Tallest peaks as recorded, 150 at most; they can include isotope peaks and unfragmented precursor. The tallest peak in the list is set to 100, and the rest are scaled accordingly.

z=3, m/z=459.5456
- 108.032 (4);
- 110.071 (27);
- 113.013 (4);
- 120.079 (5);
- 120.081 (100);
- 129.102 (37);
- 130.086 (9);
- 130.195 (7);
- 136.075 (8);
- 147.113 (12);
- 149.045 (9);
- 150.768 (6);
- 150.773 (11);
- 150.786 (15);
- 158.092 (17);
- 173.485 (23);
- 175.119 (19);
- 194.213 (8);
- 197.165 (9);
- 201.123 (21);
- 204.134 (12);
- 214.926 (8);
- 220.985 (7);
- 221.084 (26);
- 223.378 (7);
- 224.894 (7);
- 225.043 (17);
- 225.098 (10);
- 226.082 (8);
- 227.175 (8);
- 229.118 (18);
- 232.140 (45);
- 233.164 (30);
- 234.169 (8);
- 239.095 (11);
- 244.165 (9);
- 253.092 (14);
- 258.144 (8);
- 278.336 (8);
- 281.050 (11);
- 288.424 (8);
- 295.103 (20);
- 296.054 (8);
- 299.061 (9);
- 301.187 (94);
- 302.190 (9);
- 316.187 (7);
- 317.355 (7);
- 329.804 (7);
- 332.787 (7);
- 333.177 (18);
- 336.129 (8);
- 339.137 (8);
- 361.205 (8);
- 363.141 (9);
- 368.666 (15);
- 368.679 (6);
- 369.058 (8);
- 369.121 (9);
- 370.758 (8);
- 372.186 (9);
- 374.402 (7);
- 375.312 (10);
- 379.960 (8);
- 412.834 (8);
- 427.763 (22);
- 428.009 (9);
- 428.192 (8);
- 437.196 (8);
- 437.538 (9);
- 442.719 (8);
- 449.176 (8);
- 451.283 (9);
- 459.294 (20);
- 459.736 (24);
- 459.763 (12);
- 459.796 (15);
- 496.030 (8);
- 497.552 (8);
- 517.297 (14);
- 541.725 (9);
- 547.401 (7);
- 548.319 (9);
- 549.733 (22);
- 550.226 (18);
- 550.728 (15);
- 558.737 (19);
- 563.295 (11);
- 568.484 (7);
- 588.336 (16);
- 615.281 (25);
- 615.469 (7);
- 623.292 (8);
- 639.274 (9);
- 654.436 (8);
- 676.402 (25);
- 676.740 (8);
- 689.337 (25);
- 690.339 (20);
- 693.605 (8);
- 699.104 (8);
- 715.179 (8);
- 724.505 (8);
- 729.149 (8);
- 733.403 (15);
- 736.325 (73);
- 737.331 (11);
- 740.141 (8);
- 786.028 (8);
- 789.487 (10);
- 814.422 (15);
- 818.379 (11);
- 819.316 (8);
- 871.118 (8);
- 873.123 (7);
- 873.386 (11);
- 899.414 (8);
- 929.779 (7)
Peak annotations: y1 +R 175.119; y2 +G 232.140; y5 +EYD 639.274; y6 +P 736.325; y6^2 368.666; y7 +H 873.386; y7^2 437.196; y9^2 +QD 558.737; y10^2 +L 615.281; y1-NH3 158.092; y7-H2O^2 428.192; y9-H2O^2 549.733; y9-NH3^2 550.226; b5-H2O 623.292; a2 233.164; Imm-H 110.071; Imm-F 120.081; Imm-Y 136.075; a2+i 234.169; y9-NH3^2+i 550.728; y6+i 737.331
Proposed sequence: FLQDHPEYDGR
Estimated probability: 99%
Theoretical neutral mass: 1375.6157 Da; Backbone bonds with an ion: 7 of 10; From protein: tripeptidyl-peptidase II (CHLRE_16g675350v5, A0A2K3CVF8); Measured neutral mass: 1375.615 Da

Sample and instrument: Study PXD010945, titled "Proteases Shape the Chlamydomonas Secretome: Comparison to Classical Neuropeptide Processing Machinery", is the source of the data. Origin (species): Chlamydomonas reinhardtii. Sample details: material: soluble secretome of mating gametes; extract: SDS-PAGE gel slice, tryptic digest. Protein cleavage by trypsin. The mass spectrometer used for acquisition was Orbitrap Fusion.